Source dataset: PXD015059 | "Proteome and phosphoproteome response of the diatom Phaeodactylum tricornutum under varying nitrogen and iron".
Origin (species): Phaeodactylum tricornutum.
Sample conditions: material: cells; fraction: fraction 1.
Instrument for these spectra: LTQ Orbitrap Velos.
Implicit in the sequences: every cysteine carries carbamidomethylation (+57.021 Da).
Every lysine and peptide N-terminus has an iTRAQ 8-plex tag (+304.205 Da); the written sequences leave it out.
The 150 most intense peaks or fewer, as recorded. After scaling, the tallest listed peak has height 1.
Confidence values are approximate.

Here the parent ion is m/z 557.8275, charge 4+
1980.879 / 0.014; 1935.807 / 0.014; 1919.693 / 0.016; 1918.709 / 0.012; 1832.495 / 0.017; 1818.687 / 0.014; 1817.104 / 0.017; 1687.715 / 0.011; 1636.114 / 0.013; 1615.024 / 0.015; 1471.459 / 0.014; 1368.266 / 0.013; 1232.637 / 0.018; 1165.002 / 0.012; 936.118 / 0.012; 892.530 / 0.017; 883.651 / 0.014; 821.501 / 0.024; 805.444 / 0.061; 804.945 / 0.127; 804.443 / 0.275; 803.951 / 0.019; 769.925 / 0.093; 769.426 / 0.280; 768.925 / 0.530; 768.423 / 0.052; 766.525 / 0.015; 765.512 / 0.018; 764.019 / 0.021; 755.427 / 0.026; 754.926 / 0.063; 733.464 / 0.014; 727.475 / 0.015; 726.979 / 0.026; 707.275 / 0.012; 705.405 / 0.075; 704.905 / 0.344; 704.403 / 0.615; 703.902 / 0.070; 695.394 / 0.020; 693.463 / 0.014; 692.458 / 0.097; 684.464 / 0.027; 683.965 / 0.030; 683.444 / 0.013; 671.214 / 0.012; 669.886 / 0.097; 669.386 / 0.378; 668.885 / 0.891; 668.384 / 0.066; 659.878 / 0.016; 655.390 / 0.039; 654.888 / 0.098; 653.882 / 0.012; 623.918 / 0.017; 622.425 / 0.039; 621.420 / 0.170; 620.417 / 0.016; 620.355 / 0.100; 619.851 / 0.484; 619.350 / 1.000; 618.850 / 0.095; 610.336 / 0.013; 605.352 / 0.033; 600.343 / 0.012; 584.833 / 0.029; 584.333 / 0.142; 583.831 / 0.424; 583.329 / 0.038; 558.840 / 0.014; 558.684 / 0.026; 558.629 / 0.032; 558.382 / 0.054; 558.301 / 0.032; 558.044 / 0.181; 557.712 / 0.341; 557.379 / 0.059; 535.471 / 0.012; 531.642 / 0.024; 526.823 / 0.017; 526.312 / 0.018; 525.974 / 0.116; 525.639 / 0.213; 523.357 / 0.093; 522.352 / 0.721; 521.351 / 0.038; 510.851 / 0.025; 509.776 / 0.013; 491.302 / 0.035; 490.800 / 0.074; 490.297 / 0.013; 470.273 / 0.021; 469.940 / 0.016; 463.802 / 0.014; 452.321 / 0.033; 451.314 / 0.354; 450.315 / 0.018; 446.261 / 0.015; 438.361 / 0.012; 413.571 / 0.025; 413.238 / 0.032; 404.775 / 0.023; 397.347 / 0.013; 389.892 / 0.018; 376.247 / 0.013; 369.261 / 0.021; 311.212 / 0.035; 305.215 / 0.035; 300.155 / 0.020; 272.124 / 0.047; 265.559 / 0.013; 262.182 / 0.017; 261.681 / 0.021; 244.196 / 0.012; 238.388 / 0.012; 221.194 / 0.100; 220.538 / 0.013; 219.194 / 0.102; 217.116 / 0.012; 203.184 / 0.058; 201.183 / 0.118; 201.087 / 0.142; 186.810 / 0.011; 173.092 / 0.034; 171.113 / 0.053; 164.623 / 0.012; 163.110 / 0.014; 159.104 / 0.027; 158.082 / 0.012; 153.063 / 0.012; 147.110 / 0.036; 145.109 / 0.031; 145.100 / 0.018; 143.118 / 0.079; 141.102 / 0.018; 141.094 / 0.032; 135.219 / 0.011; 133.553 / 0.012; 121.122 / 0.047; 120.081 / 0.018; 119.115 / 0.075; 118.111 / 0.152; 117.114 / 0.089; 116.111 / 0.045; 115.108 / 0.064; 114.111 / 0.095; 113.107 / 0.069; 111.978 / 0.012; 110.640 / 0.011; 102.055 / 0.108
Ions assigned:
102.055  imm. E
113.107  reporter
114.111  reporter
115.108  reporter
116.111  reporter
117.114  reporter
118.111  reporter
119.115  reporter
121.122  reporter
143.118  AV-CO internal
171.113  AV internal
173.092  AE-CO internal
201.087  AE internal
261.681  y2^2+
272.124  AEA internal
300.155  VAE internal
305.215  whole tag
311.212  y3^2+
369.261  b1^2+
404.775  b2^2+
451.314  y1
452.321  y1 iso1
490.800  b4^2+
491.302  b4^2+ iso1
522.352  y2
523.357  y2 iso1
583.831  b6^2+
584.333  b6^2+ iso1
584.833  b6^2+ iso2
619.350  b7^2+
619.851  b7^2+ iso1
620.355  b7^2+ iso2
621.420  y3
622.425  y3 iso1
659.878  b8-H2O^2+
668.885  b8^2+
669.386  b8^2+ iso1
669.886  b8^2+ iso2
692.458  y4
693.463  y4 iso1
695.394  b9-H2O^2+
704.403  b9^2+
704.905  b9^2+ iso1
705.405  b9^2+ iso2
768.925  b10^2+
769.426  b10^2+ iso1
769.925  b10^2+ iso2
804.443  b11^2+
804.945  b11^2+ iso1
805.444  b11^2+ iso2
821.501  y5
892.530  y6
Hits:
#1 KAGDADAVAEAVAK [very strong, 99%]
Modified residues: only the fixed ones
Formula: C76[13C]21H166N25[15N]3O30
Calculated monoisotopic mass: 2227.2940 Da
Error: -5.9 ppm
Backbone bonds with an ion: 11 of 13
Residues the ladder does not order: G3-D4, A5-D6